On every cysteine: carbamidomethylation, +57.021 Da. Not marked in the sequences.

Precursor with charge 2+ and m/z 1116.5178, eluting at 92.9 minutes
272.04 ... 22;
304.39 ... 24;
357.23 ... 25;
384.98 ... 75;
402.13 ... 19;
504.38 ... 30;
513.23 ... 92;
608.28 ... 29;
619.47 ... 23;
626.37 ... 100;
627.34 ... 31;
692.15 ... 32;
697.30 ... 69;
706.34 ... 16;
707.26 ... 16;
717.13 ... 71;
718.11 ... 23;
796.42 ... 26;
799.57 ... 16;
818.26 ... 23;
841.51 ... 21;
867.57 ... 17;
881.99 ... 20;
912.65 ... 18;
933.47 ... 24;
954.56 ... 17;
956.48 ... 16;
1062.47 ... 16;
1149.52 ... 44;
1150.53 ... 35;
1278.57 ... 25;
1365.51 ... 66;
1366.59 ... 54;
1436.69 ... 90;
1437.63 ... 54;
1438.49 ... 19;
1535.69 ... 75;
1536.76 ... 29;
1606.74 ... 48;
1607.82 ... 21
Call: (+42.01)-NDLQLAVASESENLSDAEER
Assignment confidence: 90%
PTMs: acetylation on the N-terminus
Calculated monoisotopic mass: 2231.0190 Da
Intensity explained: 73%
Bonds covered: 13 of 19
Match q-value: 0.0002
Annotation: 272.04 b2 | 357.23 a3 | 504.38 y4 | 513.23 b4 | 608.28 b5-H2O | 619.47 y5 | 626.37 b5 | 627.34 b5 13C | 697.30 b6 | 706.34 y6 | 796.42 b7 | 867.57 b8 | 933.47 y8 | 954.56 b9 | 1062.47 y9 | 1149.52 y10 | 1150.53 y10 13C | 1278.57 y11 | 1365.51 y12 | 1366.59 y12 13C | 1436.69 y13 | 1437.63 y13 13C | 1535.69 y14 | 1536.76 y14 13C | 1606.74 y15 | 1607.82 y15 13C

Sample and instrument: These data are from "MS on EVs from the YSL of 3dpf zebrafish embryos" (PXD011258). Taxon: Danio rerio. The study characterises extracellular vesicles (exosomes) in zebrafish using CD63-pHluorin as a marker. EVs from cultured zebrafish fibroblasts were profiled first. Then EVs from dissociated 3 dpf embryos expressing CD63-pHluorin in the yolk syncytial layer were enriched by GFP-trap and compared with a background pull-down from non-expressing control embryos. Recorded for this sample: material: extracellular vesicles. Digest: trypsin. Data were collected with HCD fragmentation on LTQ Orbitrap. The fragment scans are low resolution (about ±0.5 m/z).